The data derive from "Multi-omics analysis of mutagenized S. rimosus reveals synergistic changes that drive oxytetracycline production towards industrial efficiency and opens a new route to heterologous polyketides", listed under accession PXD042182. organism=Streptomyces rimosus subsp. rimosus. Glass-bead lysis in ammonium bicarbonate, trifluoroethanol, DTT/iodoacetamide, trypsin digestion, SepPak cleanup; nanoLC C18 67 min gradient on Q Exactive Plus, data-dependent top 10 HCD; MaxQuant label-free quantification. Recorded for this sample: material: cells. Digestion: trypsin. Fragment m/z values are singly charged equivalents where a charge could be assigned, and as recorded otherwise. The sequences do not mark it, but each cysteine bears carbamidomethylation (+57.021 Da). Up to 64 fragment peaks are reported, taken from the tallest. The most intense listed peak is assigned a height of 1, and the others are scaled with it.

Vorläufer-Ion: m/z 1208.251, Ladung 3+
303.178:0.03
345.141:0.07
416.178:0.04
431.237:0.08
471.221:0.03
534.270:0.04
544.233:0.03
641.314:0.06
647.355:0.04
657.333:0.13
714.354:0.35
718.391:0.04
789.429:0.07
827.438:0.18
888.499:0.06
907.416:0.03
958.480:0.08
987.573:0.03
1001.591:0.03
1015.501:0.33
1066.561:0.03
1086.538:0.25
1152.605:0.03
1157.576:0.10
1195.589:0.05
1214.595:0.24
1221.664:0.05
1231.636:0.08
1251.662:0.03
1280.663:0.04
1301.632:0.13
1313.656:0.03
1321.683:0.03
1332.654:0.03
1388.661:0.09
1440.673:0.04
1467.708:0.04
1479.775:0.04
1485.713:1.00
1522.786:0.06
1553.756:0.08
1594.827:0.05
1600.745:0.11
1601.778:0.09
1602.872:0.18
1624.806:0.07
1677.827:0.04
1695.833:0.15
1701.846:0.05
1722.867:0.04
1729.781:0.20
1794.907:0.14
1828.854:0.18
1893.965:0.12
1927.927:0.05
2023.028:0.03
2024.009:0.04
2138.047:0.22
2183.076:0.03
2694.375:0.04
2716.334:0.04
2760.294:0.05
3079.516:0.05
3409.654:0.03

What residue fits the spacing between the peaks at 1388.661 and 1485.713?
The two peaks differ by 97.052; this matches proline (P), residue mass 97.053.

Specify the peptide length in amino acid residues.
Peptide length = 38 residues.

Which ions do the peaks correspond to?
303.178 (y3); 431.237 (y5); 657.333 (y7); 714.354 (y8); 827.438 (y9); 958.480 (y10); 1015.501 (y11); 1086.538 (y12); 1157.576 (y13); 1214.595 (y14); 1301.632 (y15); 1388.661 (y16); 1485.713 (y17); 1600.745 (y18); 1729.781 (y19); 1828.854 (y20); 1927.927 (y21); 2183.076 (y24); 2716.334 (y29); 3079.516 (y32); 345.141 (b3); 416.178 (b4); 544.233 (b6); 907.416 (b9); 1440.673 (b14); 1553.756 (b15); 1624.806 (b16); 1695.833 (b17); 1794.907 (b18); 1893.965 (b19); 2023.028 (b20); 2138.047 (b21); 1467.708 (y17-18); 1677.827 (b17-18); 471.221 (internal PSSGAA)

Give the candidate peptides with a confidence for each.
{"SQEAGASYIGPEHILAAVVEDPSSGAAGMLGPEGAGAR": "99%"}

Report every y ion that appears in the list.
y3, y5, y7, y8, y9, y10, y11, y12, y13, y14, y15, y16, y17, y18, y19, y20, y21, y24, y29 and y32.

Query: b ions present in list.
b3, b4, b6, b9, b14, b15, b16, b17, b18, b19, b20 and b21.

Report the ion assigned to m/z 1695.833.
m/z 1695.833 is assigned as b17, that is, the first 17 residues (SQEAGASYIGPEHILAA), charge 1+.

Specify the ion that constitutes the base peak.
m/z 1485.713 is labelled y17, which refers to the last 17 residues (PSSGAAGMLGPEGAGAR), charge 1+.